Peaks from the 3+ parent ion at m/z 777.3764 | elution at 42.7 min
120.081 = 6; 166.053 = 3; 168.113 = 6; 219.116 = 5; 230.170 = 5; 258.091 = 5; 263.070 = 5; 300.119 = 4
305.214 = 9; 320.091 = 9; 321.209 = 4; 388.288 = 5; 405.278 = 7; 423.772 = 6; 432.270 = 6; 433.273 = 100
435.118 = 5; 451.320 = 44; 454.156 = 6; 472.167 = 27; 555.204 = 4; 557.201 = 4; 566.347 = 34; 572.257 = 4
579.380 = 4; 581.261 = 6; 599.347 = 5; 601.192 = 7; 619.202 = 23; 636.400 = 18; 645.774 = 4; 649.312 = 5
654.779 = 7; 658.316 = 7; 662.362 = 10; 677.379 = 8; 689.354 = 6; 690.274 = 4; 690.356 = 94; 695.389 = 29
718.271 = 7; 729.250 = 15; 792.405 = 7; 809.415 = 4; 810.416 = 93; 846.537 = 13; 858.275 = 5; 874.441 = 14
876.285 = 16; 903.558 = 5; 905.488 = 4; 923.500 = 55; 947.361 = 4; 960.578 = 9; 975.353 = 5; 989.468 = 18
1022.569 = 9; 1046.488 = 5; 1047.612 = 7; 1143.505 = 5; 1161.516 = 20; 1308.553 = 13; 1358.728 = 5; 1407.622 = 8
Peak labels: y1 (451.320), y2 (566.347), y3 (695.389), y4 (810.416), y5 (923.500), y6 (1022.569), b1 (433.273), b3 (690.356), b5 (874.441), b6 (989.468), b7 (1046.488), b8 (1161.516), b9 (1308.553), b10 (1407.622), y3-H2O (677.379), y4-H2O (792.405), y5-H2O (905.488), b8-H2O (1143.505), a1 (405.278), a3 (662.362), internal PC(+57.02) (258.091), internal DM(+15.99) (263.070), internal PSD (300.119), internal GDM(+15.99) (320.091), internal DGDM(+15.99) (435.118), internal PSDGD (472.167), internal PC(+57.02)PSD (557.201), internal PSDGDM(+15.99) (619.202), intact tag (305.214)
Proposed peptides:
1. (+304.21)-QPC(+57.02)PSDGDM(+15.99)VIDEDK(+304.21), 0.99
Modified residues: a TMTpro tag on the N-terminus, carbamidomethylation on C3, oxidation on M9 and a TMTpro tag on K15
Theoretical neutral mass: 2329.1063 Da
Precursor error: +0.5 ppm
Intensity explained: 74%
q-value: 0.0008
Taxon: Mus musculus
Order taken from the database: P2-C3, P4-S5

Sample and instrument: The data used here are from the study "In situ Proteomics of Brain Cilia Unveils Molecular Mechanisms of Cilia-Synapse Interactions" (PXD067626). Sample organism: Mus musculus. Experimental condition: extract: streptavidin-enriched biotinylated proteins; fraction: fraction 2. Digestion: trypsin. Fragmentation technique: HCD.